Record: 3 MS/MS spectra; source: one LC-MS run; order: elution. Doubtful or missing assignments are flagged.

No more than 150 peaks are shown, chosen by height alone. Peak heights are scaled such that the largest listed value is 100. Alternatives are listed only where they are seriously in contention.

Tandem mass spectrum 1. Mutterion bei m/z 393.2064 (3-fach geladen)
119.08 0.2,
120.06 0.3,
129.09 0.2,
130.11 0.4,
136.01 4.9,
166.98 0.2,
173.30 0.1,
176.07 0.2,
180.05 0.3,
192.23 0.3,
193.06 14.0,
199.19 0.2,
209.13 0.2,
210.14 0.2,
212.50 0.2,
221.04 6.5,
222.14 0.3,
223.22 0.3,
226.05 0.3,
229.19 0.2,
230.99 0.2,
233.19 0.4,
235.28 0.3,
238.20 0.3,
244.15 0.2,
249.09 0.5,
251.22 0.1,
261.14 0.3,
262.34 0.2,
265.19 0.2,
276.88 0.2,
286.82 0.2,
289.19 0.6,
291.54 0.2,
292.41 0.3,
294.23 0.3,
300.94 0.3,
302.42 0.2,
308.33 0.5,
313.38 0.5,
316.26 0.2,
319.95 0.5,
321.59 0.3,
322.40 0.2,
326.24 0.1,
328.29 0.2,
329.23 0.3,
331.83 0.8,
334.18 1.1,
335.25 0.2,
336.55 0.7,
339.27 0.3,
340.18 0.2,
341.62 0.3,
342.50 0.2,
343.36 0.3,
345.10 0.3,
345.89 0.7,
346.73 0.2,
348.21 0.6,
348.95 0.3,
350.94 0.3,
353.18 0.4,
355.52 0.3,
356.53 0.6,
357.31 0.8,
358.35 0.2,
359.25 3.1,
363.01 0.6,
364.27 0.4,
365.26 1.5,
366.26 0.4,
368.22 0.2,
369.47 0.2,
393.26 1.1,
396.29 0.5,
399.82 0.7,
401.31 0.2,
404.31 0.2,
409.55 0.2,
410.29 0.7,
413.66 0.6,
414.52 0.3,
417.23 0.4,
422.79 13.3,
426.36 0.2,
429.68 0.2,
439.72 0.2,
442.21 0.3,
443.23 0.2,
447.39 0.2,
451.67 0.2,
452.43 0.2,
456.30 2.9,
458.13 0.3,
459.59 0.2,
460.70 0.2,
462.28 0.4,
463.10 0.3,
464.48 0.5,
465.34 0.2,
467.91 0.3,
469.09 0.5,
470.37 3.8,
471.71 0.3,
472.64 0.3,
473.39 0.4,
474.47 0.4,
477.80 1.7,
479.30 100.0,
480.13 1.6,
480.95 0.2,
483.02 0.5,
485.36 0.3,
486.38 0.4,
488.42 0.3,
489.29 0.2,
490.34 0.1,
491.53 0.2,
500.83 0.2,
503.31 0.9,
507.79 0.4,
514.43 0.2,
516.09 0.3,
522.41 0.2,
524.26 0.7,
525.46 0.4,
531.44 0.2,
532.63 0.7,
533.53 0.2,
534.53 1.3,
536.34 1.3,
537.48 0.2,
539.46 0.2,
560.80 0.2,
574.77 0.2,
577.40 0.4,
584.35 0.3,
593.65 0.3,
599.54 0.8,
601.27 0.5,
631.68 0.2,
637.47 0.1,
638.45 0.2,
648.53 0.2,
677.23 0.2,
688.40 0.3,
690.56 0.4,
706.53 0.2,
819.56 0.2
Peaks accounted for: 359.25 (y3 +PS(+27.99)K), 422.79 (y7 2+), 479.30 (y8 2+ +L), 221.04 (b2 +GY), 193.06 (a2), 136.01 (Y immonium)
Possible sequences:
1) GYLDKLEPS(+27.99)K (low, 40%)
Observed mass: 1176.597 Da

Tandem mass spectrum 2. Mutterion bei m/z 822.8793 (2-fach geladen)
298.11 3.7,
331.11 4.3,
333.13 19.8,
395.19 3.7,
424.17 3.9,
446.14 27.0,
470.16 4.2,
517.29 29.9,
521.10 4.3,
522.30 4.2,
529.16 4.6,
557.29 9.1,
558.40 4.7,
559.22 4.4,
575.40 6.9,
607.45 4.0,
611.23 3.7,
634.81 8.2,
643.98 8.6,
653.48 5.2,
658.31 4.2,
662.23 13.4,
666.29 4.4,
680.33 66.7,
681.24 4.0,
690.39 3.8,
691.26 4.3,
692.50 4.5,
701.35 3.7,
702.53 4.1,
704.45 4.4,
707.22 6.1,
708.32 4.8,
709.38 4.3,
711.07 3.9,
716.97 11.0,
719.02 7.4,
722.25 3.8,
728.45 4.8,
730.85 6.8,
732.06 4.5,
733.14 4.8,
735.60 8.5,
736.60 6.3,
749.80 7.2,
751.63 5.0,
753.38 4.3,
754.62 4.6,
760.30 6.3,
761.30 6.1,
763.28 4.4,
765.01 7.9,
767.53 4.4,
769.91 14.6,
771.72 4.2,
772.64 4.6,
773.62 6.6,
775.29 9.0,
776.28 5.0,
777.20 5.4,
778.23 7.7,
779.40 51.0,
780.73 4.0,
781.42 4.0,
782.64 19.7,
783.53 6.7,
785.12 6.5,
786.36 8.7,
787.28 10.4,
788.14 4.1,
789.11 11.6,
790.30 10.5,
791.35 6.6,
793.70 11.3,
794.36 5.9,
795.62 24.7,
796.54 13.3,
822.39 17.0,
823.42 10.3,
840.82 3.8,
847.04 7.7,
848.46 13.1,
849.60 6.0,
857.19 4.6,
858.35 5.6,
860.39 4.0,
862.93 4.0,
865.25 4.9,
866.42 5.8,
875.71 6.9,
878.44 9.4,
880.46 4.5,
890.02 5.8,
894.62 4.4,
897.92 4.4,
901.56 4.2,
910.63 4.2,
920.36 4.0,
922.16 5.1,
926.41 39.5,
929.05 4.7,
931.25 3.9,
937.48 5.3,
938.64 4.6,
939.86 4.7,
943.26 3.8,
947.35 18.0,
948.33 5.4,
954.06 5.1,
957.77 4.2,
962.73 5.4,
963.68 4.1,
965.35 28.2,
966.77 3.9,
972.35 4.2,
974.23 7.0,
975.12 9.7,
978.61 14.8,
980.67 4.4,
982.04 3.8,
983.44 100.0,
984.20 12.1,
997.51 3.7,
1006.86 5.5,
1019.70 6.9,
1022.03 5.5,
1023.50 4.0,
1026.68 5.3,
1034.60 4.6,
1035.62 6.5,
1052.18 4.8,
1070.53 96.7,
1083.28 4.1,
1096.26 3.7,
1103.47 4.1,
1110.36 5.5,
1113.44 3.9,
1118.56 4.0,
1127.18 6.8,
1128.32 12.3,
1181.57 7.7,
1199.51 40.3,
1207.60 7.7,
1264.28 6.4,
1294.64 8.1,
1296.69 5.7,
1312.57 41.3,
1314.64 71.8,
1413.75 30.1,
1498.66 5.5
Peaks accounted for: 333.13 (y3 +GEK), 517.29 (y5 +AI), 680.33 (y6 +Y), 779.40 (y7 +V), 926.41 (y8 +F), 983.44 (y9 +G), 1070.53 (y10 +S), 1314.64 (y12 +DE), 1413.75 (y13 +V), 331.11 (b3 +GC(+71.04)V), 662.23 (b6 +DES), 965.35 (b9 +GFV), 1128.32 (b10 +Y), 1312.57 (b12 +AI), 1498.66 (b14 +GE), 557.29 (b5-H2O), 947.35 (b9-H2O), 1294.64 (b12-H2O), 446.14 (b4 or y4), 1199.51 (y11 or b11), 681.24 (y6 M+1), 948.33 (b9-H2O M+1)
Possible sequences:
1) GC(+71.04)VDESGFVYAIGEK (fairly high, 90%)
Precursor error: -3.7 ppm
Observed mass: 1643.744 Da

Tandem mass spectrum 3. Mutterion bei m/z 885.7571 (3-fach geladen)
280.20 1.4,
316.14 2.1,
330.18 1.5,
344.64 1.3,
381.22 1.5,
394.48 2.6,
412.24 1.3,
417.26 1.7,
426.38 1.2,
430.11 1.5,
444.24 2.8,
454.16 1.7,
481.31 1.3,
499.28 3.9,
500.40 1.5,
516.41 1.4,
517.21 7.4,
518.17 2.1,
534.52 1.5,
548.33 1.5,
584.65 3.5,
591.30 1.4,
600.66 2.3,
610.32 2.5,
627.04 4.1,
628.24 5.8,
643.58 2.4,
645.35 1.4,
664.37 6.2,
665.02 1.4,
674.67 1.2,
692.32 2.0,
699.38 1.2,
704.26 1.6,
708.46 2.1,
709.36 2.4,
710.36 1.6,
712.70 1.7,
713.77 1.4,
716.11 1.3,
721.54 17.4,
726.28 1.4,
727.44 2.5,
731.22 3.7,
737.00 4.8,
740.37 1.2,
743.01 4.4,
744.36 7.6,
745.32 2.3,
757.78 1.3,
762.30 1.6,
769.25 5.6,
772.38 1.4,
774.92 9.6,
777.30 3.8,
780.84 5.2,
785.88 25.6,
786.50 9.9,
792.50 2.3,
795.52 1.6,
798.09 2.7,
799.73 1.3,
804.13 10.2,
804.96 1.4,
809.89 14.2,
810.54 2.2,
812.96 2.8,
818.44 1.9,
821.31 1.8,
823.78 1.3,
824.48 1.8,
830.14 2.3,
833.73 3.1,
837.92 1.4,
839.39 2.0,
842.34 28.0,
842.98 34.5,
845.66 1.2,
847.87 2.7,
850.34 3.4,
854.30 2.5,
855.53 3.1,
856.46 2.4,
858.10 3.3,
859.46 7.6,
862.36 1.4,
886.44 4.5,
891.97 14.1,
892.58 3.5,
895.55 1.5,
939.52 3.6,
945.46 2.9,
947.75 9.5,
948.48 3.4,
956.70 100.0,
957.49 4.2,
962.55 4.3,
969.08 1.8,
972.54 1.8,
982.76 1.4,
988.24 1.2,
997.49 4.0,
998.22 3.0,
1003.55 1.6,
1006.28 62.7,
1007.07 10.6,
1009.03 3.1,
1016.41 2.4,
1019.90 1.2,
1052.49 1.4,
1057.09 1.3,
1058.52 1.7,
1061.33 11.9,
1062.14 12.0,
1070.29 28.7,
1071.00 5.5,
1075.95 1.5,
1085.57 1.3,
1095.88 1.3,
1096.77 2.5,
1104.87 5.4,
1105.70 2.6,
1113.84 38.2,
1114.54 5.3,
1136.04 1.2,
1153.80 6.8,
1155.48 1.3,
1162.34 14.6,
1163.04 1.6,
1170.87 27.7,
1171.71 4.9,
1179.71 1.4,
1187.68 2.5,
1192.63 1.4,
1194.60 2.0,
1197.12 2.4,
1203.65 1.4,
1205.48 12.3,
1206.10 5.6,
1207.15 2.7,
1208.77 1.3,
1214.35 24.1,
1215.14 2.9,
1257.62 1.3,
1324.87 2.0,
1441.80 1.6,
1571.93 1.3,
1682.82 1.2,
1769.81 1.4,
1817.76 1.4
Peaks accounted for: 664.37 (y11 2+), 721.54 (y12 2+ +N), 785.88 (y13 2+ +E), 891.97 (y15 2+ +VL), 956.70 (y16 2+ +E), 1006.28 (y17 2+ +V), 1070.29 (y18 2+ +Q), 1113.84 (y19 2+ +S), 1170.87 (y20 2+ +N), 1214.35 (y21 2+ +S), 809.89 (y21 3+), 316.14 (b3 +(+27.99)-SIS), 517.21 (b5 +NS), 744.36 (b7 +QV), 1114.54 (b20 2+), 774.92 (y20-H2O 3+), 499.28 (b5-H2O), 628.24 (b6-NH3), 804.13 (y21-H2O 3+ or y21-NH3 3+), 842.34 (y14 2+ or b15 2+), 947.75 (y16-H2O 2+ or y16-NH3 2+), 1061.33 (y18-H2O 2+ or y18-NH3 2+), 1205.48 (y21-H2O 2+ or y21-NH3 2+), 500.40 (b5-H2O M+1), 518.17 (b5 M+1), 745.32 (b7 M+1)
Possible sequences:
1) (+27.99)-SISNSQVEVLENC(+57.02)GHSVVMERPR (medium, 65%)
2) S(+27.99)ISNSQVEVLENC(+57.02)GHSVVMERPR (very low, 10%)
3) SIS(+27.99)NSQVEVLENC(+57.02)GHSVVMERPR (very low, 10%)
Observed mass: 2654.249 Da

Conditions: The study covers Mus musculus and Rattus norvegicus. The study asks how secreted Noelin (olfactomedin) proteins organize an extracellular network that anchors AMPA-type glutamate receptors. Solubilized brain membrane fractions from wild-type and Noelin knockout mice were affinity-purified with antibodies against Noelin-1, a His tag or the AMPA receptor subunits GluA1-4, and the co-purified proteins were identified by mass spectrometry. Recorded for this sample: method: Orbitrap Elite, nanoLC-MS/MS, CID top-10, positive; genotype: wild type; treatment: affinity purification with anti-GluA1-4 antibody mix. Digestion: trypsin. Fragmentation mode: CID. Fragments were measured at unit resolution, so match them within 0.5 m/z.